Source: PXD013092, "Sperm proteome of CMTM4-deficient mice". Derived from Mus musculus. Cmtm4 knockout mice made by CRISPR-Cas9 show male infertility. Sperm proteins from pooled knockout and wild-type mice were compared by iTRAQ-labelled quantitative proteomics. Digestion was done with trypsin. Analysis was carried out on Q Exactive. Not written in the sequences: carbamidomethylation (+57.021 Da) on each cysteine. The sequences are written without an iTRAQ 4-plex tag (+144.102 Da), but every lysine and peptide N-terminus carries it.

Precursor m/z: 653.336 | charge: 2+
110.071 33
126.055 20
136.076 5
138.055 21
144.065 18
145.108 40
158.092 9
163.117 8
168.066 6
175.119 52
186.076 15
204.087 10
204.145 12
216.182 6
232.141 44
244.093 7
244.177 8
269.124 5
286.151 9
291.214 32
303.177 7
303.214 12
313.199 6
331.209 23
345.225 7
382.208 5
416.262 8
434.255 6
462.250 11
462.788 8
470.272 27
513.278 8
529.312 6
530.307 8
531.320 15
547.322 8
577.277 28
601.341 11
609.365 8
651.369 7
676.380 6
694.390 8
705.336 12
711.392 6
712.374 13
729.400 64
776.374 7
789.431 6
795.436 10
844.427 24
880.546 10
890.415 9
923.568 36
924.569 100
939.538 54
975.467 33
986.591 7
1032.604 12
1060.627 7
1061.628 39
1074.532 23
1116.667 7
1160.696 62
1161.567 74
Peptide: SVMDQANLQR
Posterior probability: 0.99
PTMs: only the fixed ones
Calculated monoisotopic mass: 1304.6629 Da
Explained intensity: 40%
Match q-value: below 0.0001
Protein: Heat shock 70 kDa protein 4L (Hspa4l, P48722)
Organism: Mus musculus
Order not shown by the fragments: none
Identified fragments:
110.071 33 ?
126.055 20 ?
136.076 5 ?
138.055 21 ?
144.065 18 ?
145.108 40 cleaved tag
158.092 9 y1-NH3
163.117 8 ?
168.066 6 ?
175.119 52 y1
186.076 15 ?
204.087 10 ?
204.145 12 a1
216.182 6 ?
232.141 44 b1
244.093 7 ?
244.177 8 ?
269.124 5 ?
286.151 9 y2-NH3
291.214 32 ?
303.177 7 y2
303.214 12 a2
313.199 6 b2-H2O
331.209 23 b2
345.225 7 ?
382.208 5 ?
416.262 8 y3
434.255 6 a3
462.250 11 b3
462.788 8 ?
470.272 27 ?
513.278 8 y4-NH3
529.312 6 ?
530.307 8 y4
531.320 15 ?
547.322 8 ?
577.277 28 b4
601.341 11 y5
609.365 8 ?
651.369 7 ?
676.380 6 ?
694.390 8 ?
705.336 12 b5
711.392 6 ?
712.374 13 y6-NH3
729.400 64 y6
776.374 7 b6
789.431 6 ?
795.436 10 ?
844.427 24 y7
880.546 10 ?
890.415 9 b7
923.568 36 ?
924.569 100 ?
939.538 54 ?
975.467 33 y8
986.591 7 ?
1032.604 12 ?
1060.627 7 ?
1061.628 39 ?
1074.532 23 y9
1116.667 7 ?
1160.696 62 ?
1161.567 74 ?